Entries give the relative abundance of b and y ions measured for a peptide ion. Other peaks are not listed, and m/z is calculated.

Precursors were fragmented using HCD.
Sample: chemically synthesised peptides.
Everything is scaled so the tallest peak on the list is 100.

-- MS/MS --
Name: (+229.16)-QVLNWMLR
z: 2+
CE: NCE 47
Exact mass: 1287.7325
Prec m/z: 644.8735
175.119   97% "y_1+"
288.203   13% "y_2+"
358.229   100% "b_1+"
419.243   8% "y_3+"
457.297   69% "b_2+"
570.381   42% "b_3+"
605.323   7% "y_4+"
684.424   64% "b_4+"
719.366   5% "y_5+"
832.450   4% "y_6+"
870.503   6% "b_5+"
931.518   4% "y_7+"

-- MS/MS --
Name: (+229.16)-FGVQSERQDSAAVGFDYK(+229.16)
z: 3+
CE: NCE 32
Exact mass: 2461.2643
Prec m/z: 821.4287
376.276   19% "y_1+"
377.239   12% "b_1+"
434.260   6% "b_2+"
517.285   10% "b_7++"
533.328   10% "b_3+"
539.339   79% "y_2+"
581.314   4% "b_8++"
638.828   100% "b_9++"
654.366   16% "y_3+"
661.387   10% "b_4+"
682.344   7% "b_10++"
717.862   15% "b_11++"
748.419   5% "b_5+"
753.381   36% "b_12++"
793.412   15% "y_12++"
801.434   12% "y_4+"
802.915   37% "b_13++"
831.426   17% "b_14++"
858.456   48% "y_5+"
877.462   12% "b_6+"
901.450   4% "y_14++"
904.960   5% "b_15++"
957.524   14% "y_6+"
962.474   66% "b_16++"
965.479   5% "y_15++"
1028.561   7% "y_7+"
1043.524   11% "y_17++"
1044.005   15% "b_17++"
1099.599   4% "y_8+"
1186.631   22% "y_9+"
1276.648   2% "b_9+"
1301.657   2% "y_10+"

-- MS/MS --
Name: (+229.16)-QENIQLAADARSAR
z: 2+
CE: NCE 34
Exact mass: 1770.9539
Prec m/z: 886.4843
175.119   28% "y_1+"
246.156   4% "y_2+"
333.188   15% "y_3+"
358.229   26% "b_1+"
487.271   28% "b_2+"
560.326   100% "y_5+"
601.314   32% "b_3+"
643.352   9% "y_12++"
675.353   6% "y_6+"
714.398   23% "b_4+"
720.394   8% "b_11++"
746.390   7% "y_7+"
763.910   4% "b_12++"
799.428   23% "b_13++"
842.457   33% "b_5+"
930.512   6% "y_9+"
955.541   24% "b_6+"
1026.578   13% "b_7+"
1058.570   5% "y_10+"
1097.615   5% "b_8+"
1171.654   4% "y_11+"
1212.642   54% "b_9+"
1285.697   5% "y_12+"

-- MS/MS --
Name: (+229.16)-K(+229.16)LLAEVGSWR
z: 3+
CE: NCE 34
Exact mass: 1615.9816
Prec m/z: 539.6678
175.119   67% "y_1+"
294.218   50% "b_1++"
350.760   69% "b_2++"
361.198   6% "y_2+"
407.302   100% "b_3++"
442.820   41% "b_4++"
448.230   3% "y_3+"
505.252   23% "y_4+"
507.342   97% "b_5++"
556.876   37% "b_6++"
585.387   50% "b_7++"
587.428   6% "b_1+"
604.320   36% "y_5+"
628.903   63% "b_8++"
721.942   14% "b_9++"
733.363   16% "y_6+"
804.400   38% "y_7+"
917.484   13% "y_8+"
1013.676   3% "b_5+"
1030.568   10% "y_9+"

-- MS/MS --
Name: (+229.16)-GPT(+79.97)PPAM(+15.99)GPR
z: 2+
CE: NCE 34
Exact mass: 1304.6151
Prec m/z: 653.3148
175.119   3% "y_1+"
272.172   2% "y_2+"
287.192   14% "b_1+"
329.193   3% "y_3+"
384.244   2% "b_2+"
565.258   23% "b_3+"
644.318   18% "y_6+"
741.371   100% "y_7+"

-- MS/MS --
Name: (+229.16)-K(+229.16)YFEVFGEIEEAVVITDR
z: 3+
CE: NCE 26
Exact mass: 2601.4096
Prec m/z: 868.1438
175.119   24% "y_1+"
290.146   4% "y_2+"
375.749   6% "b_2++"
391.194   15% "y_3+"
449.284   6% "b_3++"
504.278   23% "y_4+"
513.805   27% "b_4++"
563.339   49% "b_5++"
603.346   34% "y_5+"
636.873   54% "b_6++"
665.384   25% "b_7++"
702.414   27% "y_6+"
729.905   100% "b_8++"
773.452   38% "y_7+"
786.447   84% "b_9++"
850.969   90% "b_10++"
902.494   45% "y_8+"
915.490   67% "b_11++"
951.008   59% "b_12++"
1000.543   57% "b_13++"
1031.537   70% "y_9+"
1050.077   31% "b_14++"
1106.619   15% "b_15++"
1125.671   12% "b_5+"
1144.621   32% "y_10+"
1157.143   6% "b_16++"
1214.656   25% "b_17++"
1273.663   14% "y_11+"
1330.685   42% "y_12+"
1477.753   20% "y_13+"

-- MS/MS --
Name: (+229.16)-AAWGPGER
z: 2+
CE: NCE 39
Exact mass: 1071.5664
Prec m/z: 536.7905
175.119   100% "y_1+"
301.207   45% "b_1+"
304.162   3% "y_2+"
372.244   64% "b_2+"
458.236   18% "y_4+"
515.257   31% "y_5+"
558.324   45% "b_3+"
615.345   99% "b_4+"
701.337   24% "y_6+"
769.419   22% "b_6+"
772.374   33% "y_7+"
898.462   29% "b_7+"

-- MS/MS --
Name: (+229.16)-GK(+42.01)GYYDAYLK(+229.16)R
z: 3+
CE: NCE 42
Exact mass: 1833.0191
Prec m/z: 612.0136
175.119   54% "y_1+"
229.152   3% "b_2++"
257.663   3% "b_3++"
266.692   2% "y_2++"
287.192   12% "b_1+"
323.234   4% "y_3++"
339.195   1% "b_4++"
404.766   5% "y_4++"
440.284   100% "y_5++"
457.297   22% "b_2+"
478.240   2% "b_6++"
497.798   2% "y_6++"
514.319   39% "b_3+"
532.377   3% "y_2+"
579.329   2% "y_7++"
645.461   3% "y_3+"
677.382   29% "b_4+"
689.372   4% "y_9++"
774.425   4% "y_10++"
808.524   3% "y_4+"
830.461   5% "b_10++"
840.445   22% "b_5+"
879.561   8% "y_5+"
955.472   34% "b_6+"
994.588   4% "y_6+"
1026.509   9% "b_7+"
1157.652   4% "y_7+"
1189.573   3% "b_8+"
1302.657   2% "b_9+"
1320.715   2% "y_8+"
1377.736   4% "y_9+"